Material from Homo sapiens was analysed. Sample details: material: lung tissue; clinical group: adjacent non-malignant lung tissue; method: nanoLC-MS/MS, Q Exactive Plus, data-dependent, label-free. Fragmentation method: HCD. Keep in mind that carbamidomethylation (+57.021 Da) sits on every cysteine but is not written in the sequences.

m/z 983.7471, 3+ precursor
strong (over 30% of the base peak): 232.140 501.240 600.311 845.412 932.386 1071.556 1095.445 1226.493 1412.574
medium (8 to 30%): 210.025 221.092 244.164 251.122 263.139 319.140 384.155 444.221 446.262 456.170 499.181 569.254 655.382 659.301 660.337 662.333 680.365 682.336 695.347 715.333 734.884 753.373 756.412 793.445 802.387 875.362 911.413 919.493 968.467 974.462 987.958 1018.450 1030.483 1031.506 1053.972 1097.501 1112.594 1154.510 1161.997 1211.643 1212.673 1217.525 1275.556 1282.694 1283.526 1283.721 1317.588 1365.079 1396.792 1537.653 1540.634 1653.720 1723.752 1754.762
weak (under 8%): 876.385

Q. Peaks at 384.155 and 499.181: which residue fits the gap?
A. Peak-to-peak difference 115.026; matches asparagine (N) with deamidation, residue mass 115.027.

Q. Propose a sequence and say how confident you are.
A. GYYN[Deamidated]QSEAGSHTLQWMYGCDVGPDGR
Assignment confidence: strong, 95%
Close rivals: none

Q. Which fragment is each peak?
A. y9 at 932.386 | y10 at 1095.445 | y5 at 501.240 | y11 at 1226.493 | y2 at 232.140 | y12 at 1412.574 | y6 at 600.311 | y8 at 875.362 | y21 2+ at 1161.997 | b14 at 1537.653 | y7 at 715.333 | y13 at 1540.634 | b2 at 221.092 | y5 2+ at 251.122 | y4 at 444.221 | y19 2+ at 1053.972 | y23 2+ at 1283.526 | y24 2+ at 1365.079 | y22-NH3 2+ at 1217.525 | b3 at 384.155 | y14 at 1653.720 | b15 at 1723.752 | y18 2+ at 1018.450 | y15 at 1754.762 | b4 at 499.181

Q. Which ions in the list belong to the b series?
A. b2, b3, b4, b14 and b15.

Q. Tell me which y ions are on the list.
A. y2, y4, y5, y6, y7, y8, y9, y10, y11, y12, y13, y14, y15, y18, y19, y21, y23 and y24.

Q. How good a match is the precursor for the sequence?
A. Computed m/z 983.7449, giving +2.2 ppm error.